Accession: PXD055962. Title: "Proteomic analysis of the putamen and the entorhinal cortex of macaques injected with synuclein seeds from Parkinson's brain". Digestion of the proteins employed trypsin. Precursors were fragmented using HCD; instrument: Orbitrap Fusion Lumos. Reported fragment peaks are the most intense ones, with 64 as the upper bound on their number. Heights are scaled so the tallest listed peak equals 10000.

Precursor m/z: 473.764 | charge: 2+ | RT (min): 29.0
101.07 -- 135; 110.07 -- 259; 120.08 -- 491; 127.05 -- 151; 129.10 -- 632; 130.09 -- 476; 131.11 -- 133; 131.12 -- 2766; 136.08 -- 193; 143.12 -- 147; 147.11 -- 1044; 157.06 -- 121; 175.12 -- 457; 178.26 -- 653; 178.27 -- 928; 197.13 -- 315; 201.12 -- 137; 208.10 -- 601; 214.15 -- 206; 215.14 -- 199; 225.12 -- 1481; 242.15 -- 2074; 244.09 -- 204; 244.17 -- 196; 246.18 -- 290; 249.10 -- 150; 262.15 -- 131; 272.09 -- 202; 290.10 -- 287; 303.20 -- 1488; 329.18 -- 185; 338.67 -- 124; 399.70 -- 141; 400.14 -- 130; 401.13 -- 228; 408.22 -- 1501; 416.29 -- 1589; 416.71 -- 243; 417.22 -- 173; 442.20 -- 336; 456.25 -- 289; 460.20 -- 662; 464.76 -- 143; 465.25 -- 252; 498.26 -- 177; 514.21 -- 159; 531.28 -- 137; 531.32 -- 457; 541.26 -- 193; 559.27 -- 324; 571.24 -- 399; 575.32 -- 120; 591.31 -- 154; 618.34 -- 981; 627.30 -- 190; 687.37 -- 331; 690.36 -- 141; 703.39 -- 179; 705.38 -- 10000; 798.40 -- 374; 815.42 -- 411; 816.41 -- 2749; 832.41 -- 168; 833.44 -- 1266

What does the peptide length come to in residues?
Peptide length = 9 residues.

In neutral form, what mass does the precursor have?
Evaluating 2 × (m/z − 1.00728) gives 945.513 Da.

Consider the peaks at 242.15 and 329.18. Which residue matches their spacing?
Subtraction gives 87.03, which matches the residue mass of serine (S) (87.03).

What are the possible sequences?
LQSSDLGVK
Match confidence: very high

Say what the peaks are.
y1 +K 147.11
y2 +V 246.18
y3 +G 303.20
y4 +L 416.29
y5 +D 531.32
y6 +S 618.34
y7 +S 705.38
y8 +Q 833.44
y8++ 417.22
b2 +LQ 242.15
b3 +S 329.18
y1-H2O 129.10
y1-NH3 130.09
y7-H2O 687.37
y8-H2O 815.42
y8-NH3 816.41
y8-H2O++ 408.22
b2-NH3 225.12
b5-NH3 514.21
b6-NH3 627.30
a2 214.15
parent-H2O++ 464.76
parent-NH3++ 465.25
SSD-H2O internal 272.09
SSD internal 290.10
Q immonium 101.07

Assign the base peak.
m/z 705.38 is identified as y7, representing the last 7 residues (SSDLGVK), charge 1+.

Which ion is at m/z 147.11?
m/z 147.11 is y1: the last residue (K), charge 1+.

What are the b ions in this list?
b2 and b3.

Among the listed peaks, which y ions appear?
y1, y2, y3, y4, y5, y6, y7 and y8.